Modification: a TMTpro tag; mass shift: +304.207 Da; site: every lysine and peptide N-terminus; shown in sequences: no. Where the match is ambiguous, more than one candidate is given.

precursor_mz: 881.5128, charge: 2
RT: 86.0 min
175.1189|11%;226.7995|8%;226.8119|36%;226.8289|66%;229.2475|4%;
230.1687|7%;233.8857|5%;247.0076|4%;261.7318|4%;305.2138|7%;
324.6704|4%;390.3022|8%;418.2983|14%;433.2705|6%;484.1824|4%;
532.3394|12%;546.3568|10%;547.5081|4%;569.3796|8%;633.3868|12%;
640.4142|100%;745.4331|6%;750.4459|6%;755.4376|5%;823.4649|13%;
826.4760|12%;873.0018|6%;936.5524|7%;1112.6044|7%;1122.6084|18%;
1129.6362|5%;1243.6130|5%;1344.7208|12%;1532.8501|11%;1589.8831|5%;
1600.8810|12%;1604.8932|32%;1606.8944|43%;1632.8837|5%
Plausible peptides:
1. LNTW(kyn)IADAPIALR	90%
Molecular formula: C74[13C]7H133N19[15N]2O22; Calculated monoisotopic mass: 1761.0110 Da; Precursor mass error: +0.0 ppm; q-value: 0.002; Neutral mass: 1761.011 Da; Order taken from the database: P9-L12
Ions assigned: y1 at 175.1189, whole tag at 305.2138, a1 at 390.3022, b1 at 418.2983, b2 at 532.3394, y5 at 569.3796, b3 at 633.3868, y6 at 640.4142, y7 at 755.4376, b4 at 823.4649, y8 at 826.4760, p-NH3²⁺ at 873.0018, b5 at 936.5524, y10-NH3 at 1112.6044, b7 at 1122.6084, y10 at 1129.6362, y12 at 1344.7208

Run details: Cleaved with trypsin. The experiment used Orbitrap Fusion Lumos as its mass spectrometer.